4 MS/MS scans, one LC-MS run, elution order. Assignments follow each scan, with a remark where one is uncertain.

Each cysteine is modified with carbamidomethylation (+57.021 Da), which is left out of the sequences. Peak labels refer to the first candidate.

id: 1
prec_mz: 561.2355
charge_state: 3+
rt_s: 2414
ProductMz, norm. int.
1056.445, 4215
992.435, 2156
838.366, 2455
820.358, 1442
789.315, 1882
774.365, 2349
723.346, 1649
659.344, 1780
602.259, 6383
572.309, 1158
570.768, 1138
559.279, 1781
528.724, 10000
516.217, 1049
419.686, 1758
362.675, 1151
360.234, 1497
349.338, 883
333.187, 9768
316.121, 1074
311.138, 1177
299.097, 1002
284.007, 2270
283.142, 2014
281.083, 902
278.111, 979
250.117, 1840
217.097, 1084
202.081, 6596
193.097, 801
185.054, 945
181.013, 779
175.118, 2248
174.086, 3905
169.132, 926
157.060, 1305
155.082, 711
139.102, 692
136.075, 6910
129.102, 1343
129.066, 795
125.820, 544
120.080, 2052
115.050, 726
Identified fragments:
120.080: imm. F
136.075: imm. Y
174.086: a2
175.118: y1
185.054: b2-NH3
202.081: b2
250.117: NY-CO internal
278.111: NY internal
283.142: YF-CO internal
299.097: b3-NH3
311.138: YF internal
316.121: b3
360.234: y3
419.686: y7 2+
528.724: y9 2+
572.309: y5-CH4SO
602.259: y10 2+
659.344: y6-CH4SO
723.346: y6
774.365: y7-CH4SO
820.358: y7-H2O
838.366: y7
992.435: y9-CH4SO
1056.445: y9
Match: NSNYFSMDSM(ox)EGKR (confident, 99%)

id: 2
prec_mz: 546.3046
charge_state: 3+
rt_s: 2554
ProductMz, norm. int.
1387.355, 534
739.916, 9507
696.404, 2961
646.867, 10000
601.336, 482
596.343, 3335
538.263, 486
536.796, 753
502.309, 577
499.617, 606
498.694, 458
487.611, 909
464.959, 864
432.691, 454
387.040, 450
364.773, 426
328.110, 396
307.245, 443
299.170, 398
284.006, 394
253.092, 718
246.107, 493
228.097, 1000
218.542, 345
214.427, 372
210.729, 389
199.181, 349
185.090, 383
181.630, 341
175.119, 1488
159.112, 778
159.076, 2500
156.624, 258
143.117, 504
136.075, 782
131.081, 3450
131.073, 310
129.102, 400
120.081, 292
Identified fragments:
131.081: a2
136.075: imm. Y
159.076: b2
175.119: y1
185.090: SP internal
228.097: b3-H2O
246.107: b3
502.309: y8 2+
596.343: y10 2+
646.867: y11 2+
696.404: y12 2+
739.916: y13 2+
Match: SASVTTSPTRVYLVR (fairly confident, 90%)

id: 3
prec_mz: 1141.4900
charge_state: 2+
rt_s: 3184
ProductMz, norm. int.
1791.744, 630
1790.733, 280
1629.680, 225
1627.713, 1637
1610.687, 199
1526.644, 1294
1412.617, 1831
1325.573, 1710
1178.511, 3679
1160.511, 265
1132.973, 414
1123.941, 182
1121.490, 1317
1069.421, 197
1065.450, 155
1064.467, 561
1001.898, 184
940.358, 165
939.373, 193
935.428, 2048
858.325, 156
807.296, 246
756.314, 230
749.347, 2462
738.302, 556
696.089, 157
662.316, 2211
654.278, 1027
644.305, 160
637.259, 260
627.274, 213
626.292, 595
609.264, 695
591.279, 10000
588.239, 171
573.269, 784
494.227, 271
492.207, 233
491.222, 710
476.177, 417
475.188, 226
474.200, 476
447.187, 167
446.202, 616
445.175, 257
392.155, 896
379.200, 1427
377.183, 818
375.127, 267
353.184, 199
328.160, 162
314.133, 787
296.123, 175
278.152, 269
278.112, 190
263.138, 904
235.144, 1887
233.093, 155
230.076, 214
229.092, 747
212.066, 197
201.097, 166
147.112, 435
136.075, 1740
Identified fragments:
136.075: imm. Y
147.112: y1
230.076: NN(deam) internal
233.093: TM internal
235.144: a2
263.138: b2
278.152: y2
296.123: PDT-H2O internal
314.133: PDT internal
377.183: b3
379.200: y3
445.175: PDTM internal
474.200: b4-H2O
492.207: b4
494.227: y4
573.269: y5-H2O
591.279: y5
637.259: b5-H2O
644.305: y6-H2O
662.316: y6
738.302: b6-H2O
749.347: y7
756.314: b6
935.428: y8
939.373: b8-H2O
940.358: b8-NH3
1001.898: y18-NH3 2+
1064.467: y9
1121.490: y10
1132.973: precursor-NH3 2+
1160.511: y11-H2O
1178.511: y11
1325.573: y12
1412.617: y13
1526.644: y14
1610.687: y15-NH3
1627.713: y15
Match: YVNN(deam)YTNSFGGEWSAPDTMK (leaning, 80%); else YVNNYTNSFGGEWSAPDTMK as its M+1 isotope (doubtful, 10%)

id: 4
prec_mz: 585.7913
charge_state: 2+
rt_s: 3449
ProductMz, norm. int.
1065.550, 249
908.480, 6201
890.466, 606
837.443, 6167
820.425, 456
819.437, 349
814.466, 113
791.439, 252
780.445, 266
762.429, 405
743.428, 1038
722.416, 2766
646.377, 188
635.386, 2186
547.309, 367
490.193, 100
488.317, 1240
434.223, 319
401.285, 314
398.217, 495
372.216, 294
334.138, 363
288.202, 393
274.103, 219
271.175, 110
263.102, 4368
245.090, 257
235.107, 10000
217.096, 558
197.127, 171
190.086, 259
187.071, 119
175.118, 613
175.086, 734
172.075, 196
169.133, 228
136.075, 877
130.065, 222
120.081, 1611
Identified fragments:
120.081: imm. F
175.118: y1
187.071: AN(deam) internal
235.107: a2
245.090: b2-H2O
263.102: b2
271.175: y2-NH3
274.103: AN(deam)S internal
288.202: y2
334.138: b3
401.285: y3
488.317: y4
635.386: y5
722.416: y6
819.437: y7-H2O
837.443: y7
890.466: y8-H2O
908.480: y8
Match: DFAN(deam)SFSILR (confident, 99%)

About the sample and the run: organism=Homo sapiens. The peptides result from digestion with trypsin. The fragmentation method was HCD.